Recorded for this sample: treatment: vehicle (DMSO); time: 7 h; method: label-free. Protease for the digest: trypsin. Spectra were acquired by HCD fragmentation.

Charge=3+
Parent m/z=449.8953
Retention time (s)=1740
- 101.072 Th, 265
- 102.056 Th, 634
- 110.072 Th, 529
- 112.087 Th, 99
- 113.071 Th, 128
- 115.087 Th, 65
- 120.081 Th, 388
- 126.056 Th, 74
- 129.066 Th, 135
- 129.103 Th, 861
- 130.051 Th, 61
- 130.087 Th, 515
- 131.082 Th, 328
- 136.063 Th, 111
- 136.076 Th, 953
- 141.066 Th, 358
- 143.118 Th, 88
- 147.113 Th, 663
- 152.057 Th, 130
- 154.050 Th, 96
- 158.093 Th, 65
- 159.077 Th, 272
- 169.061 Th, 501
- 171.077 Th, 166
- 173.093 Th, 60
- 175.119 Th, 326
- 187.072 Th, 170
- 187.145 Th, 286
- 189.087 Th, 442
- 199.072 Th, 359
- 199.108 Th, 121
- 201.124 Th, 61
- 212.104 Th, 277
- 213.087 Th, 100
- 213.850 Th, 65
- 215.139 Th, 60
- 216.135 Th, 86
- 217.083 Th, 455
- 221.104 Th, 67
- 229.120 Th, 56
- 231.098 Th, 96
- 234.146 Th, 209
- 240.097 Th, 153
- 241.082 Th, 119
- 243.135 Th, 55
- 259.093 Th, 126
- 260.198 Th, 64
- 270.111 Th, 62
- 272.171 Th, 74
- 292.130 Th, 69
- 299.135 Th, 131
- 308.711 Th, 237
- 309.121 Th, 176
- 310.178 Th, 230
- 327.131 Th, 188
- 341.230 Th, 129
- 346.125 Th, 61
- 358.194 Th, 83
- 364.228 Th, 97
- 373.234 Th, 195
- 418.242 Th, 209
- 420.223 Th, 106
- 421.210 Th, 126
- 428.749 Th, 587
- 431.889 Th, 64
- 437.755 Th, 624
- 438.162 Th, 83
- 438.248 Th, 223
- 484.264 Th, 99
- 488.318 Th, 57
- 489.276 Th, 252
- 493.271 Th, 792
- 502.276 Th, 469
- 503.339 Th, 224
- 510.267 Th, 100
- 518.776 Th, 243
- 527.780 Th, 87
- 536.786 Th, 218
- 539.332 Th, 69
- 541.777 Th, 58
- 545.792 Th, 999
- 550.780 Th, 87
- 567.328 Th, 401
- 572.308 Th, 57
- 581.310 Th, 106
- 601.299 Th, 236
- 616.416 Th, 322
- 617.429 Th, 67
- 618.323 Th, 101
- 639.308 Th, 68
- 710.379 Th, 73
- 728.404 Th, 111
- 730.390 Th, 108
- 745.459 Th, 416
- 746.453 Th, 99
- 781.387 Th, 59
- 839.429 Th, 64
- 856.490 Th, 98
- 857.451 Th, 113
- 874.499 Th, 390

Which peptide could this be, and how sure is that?
EGASEEEIRLSK
Estimated confidence: 99%

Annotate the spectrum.
y1 = 147.113; y2 = 234.146; y5 = 616.416; y5++ = 308.711; y6 = 745.459; y6++ = 373.234; y7 = 874.499; y7++ = 437.755; y8++ = 502.276; y9++ = 545.792; y10++ = 581.310; b2 = 187.072; y1-H2O = 129.103; y1-NH3 = 130.087; y2-H2O = 216.135; y6-H2O++ = 364.228; y7-H2O = 856.490; y7-H2O++ = 428.749; y8-H2O++ = 493.271; y9-H2O++ = 536.786; y10-H2O++ = 572.308; b2-H2O = 169.061; b3-H2O = 240.097; b4-H2O = 327.131; a1 = 102.056; a2 = 159.077; GA-CO internal = 101.072; GA internal = 129.066; SE-CO internal = 189.087; SE-H2O internal = 199.072; LS internal = 201.124; EI-CO internal = 215.139; SE internal = 217.083; EE-CO internal = 231.098; EE-H2O internal = 241.082; EI internal = 243.135; EE internal = 259.093; SEE internal = 346.125; immonium R-NH3 = 112.087
Another precursor seems to contribute: RLAPEYEAAATR (3+, m/z 449.91): y1 = 175.119; b3 = 341.230; y4 = 418.242; y5 = 489.276; b5 = 567.328; y6 = 618.323; b6 = 730.390; y7 = 781.387